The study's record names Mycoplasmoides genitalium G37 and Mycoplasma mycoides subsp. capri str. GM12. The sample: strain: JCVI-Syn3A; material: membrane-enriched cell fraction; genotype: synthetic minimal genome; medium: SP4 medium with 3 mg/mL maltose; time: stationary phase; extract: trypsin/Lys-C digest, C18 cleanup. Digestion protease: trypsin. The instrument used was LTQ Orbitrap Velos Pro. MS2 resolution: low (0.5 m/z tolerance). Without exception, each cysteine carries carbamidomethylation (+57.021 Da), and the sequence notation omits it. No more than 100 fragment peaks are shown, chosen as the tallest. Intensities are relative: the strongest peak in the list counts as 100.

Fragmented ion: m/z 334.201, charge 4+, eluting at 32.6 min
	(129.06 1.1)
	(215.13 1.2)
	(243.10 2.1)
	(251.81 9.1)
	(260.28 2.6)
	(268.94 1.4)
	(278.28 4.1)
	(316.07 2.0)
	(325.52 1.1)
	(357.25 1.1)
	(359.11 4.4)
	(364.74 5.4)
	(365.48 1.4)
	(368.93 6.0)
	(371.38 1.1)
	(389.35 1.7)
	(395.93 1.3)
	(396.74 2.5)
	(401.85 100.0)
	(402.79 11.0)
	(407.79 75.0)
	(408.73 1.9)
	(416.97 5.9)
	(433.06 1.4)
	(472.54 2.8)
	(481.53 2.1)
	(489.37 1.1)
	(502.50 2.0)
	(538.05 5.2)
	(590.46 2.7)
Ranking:
  IENIKPHLELK	99%
Mods: none; Cleavages seen: 4 of 10; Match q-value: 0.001; Measured neutral mass: 1332.775 Da; Termini: one end was not made by the enzyme
Interpreted peaks: 243.10 (b2), 251.81 (y4(2+)), 260.28 (y2), 364.74 (y9(3+)), 368.93 (y6(2+)), 401.85 (y10-H2O(3+)), 407.79 (y10(3+) or b7-H2O(2+)), 416.97 (b7(2+))